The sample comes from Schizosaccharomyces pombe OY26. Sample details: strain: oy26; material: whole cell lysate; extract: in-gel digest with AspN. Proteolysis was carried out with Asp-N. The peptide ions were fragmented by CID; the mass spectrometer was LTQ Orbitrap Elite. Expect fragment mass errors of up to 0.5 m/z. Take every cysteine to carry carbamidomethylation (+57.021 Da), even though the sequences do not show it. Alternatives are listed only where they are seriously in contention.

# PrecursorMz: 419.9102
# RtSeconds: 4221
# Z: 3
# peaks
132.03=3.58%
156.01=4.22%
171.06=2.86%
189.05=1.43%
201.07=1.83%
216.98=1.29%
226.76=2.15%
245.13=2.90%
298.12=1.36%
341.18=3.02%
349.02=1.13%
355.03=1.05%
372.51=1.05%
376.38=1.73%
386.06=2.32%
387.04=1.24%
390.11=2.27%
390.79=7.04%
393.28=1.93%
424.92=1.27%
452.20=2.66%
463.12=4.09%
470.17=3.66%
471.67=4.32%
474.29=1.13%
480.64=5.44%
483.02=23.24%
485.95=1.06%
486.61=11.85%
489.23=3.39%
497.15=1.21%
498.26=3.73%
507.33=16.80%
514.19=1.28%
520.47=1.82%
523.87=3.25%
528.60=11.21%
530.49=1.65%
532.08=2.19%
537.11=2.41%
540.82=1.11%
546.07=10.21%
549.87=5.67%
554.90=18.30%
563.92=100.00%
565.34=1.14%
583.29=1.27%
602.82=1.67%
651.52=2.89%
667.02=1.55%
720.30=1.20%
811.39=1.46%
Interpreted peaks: 132.03 y1 +L; 245.13 y2 +L; 528.60 y10^2; 507.33 b10^2; 563.92 b11^2 +L; 554.90 b11-H2O^2
ID: DSLKAGDRVALL, high, 90%
Monoisotopic mass: 1256.7089 Da
Explained intensity: 51%
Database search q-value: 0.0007
From protein: Sulfate adenylyltransferase (sua1, P78937)
Protein's organism: Schizosaccharomyces pombe